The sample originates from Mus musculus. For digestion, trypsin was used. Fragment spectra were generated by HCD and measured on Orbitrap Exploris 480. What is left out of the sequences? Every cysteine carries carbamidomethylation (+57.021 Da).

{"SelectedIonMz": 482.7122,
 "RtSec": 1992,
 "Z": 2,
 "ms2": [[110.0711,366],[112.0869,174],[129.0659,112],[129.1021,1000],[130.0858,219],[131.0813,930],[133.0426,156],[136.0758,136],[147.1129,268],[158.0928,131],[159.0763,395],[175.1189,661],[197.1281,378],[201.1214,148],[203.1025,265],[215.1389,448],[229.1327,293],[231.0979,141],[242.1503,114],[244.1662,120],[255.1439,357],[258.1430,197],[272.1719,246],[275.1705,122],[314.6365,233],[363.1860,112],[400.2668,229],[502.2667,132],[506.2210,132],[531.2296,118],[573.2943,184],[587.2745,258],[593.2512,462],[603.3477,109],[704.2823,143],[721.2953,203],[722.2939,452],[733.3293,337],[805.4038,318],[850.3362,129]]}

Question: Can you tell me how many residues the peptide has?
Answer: It contains 8 residues.

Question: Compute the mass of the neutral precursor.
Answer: Subtract 1.00728 from the m/z and multiply the result by 2: 963.410 Da.

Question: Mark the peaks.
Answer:
imm. R-NH3: 112.0869
y1-NH3+: 158.0928
y1+: 175.1189
a2+: 215.1389
y4+: 506.2210
y5+: 593.2512
y6-H2O+: 704.2823
y6+: 722.2939

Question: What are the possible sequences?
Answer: {"ELESSEDR": 0.99}

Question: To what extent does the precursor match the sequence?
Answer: Since the calculated m/z is 482.7145, the error works out to -4.8 ppm.

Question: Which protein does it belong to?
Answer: Leucine zipper protein 1 (Luzp1, Q8R4U7), residues 164 to 171.

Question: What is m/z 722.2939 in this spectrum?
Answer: The peak at m/z 722.2939 belongs to y6+, i.e. the last 6 residues (ESSEDR), charge 1+.

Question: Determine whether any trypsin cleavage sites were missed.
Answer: The peptide contains none.